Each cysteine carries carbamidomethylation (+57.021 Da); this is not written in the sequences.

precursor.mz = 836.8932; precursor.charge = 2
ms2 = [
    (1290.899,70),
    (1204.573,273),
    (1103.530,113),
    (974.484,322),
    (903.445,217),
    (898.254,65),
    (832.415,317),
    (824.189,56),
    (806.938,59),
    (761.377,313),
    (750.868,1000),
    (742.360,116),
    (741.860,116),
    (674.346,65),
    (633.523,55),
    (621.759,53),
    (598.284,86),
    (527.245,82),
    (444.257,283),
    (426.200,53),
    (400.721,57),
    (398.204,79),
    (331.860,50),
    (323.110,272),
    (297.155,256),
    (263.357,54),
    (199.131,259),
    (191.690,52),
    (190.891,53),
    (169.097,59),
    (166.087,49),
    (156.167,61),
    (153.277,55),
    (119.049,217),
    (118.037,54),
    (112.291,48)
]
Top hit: (carb)-EPAQTEAAASTEPATR [0.99]
Chemical formula: C67H109N21O29; Theoretical neutral mass: 1671.7700 Da; Mass error: +1.1 ppm; Cleavages seen: 9 of 15; Protein's organism: Homo sapiens; Measured neutral mass: 1671.772 Da
Fragment assignments:
169.097  int(PA)
297.155  int(PAQ)
398.204  int(PAQT)
444.257  y4
527.245  int(PAQTE)
598.284  int(PAQTEA)
674.346  y6
741.860  y15-H2O^2
742.360  y15-NH3^2
750.868  y15^2
761.377  y7
832.415  y8
903.445  y9
974.484  y10
1103.530  y11
1204.573  y12

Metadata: Taxon: Homo sapiens. Sample details: material: cells; strain: 143B.TK- and its rho0 derivative (mixed); method: SILAC labelling, Q Exactive; silac mix: rho0 cells versus parental 143B.TK- cells. Proteins were cut into peptides with trypsin. These are HCD spectra.